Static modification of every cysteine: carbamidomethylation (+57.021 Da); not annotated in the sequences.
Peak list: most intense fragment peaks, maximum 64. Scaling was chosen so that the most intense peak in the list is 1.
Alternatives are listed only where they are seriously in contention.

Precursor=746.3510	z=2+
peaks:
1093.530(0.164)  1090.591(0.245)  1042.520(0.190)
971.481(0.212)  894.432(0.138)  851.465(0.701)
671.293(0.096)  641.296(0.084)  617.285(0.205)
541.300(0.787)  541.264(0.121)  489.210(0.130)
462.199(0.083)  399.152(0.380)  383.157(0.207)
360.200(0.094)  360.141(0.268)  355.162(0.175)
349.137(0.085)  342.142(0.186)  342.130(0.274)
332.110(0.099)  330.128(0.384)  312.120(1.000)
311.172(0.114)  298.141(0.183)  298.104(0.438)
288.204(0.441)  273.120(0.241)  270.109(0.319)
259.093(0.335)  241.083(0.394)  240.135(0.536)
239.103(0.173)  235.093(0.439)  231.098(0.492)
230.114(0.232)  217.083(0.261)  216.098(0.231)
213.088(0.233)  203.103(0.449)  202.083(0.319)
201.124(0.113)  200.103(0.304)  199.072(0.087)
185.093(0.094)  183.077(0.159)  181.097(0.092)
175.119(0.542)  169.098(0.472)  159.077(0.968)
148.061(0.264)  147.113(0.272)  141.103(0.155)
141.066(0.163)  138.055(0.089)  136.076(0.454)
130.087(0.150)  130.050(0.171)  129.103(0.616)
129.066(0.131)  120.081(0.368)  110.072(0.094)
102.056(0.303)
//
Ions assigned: 148.06 y1, 235.09 y2, 349.14 y3, 231.10 b2, 360.14 b3, 971.48 b8, 1042.52 b9, 130.05 y1-H2O, 217.08 y2-H2O, 332.11 y3-NH3, 213.09 b2-H2O, 342.13 b3-H2O, 203.10 a2, 102.06 immonium E
Peptide: TEELNREVATNSE (high, 99%)
Precursor error: +1.7 ppm
Intensity explained: 21%
Bond coverage: 7 of 12
Measured neutral mass: 1490.687 Da
Cleavage: one end was not made by the enzyme
Order taken from the database: T1-E2, L4-V8

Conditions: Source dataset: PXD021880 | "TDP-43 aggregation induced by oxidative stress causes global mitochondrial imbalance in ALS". Species of origin: Mus musculus. Cleaved with trypsin. The measurements were made on Q Exactive HF. Processing: isotope clusters collapsed and converted to charge 1; other peaks left as measured.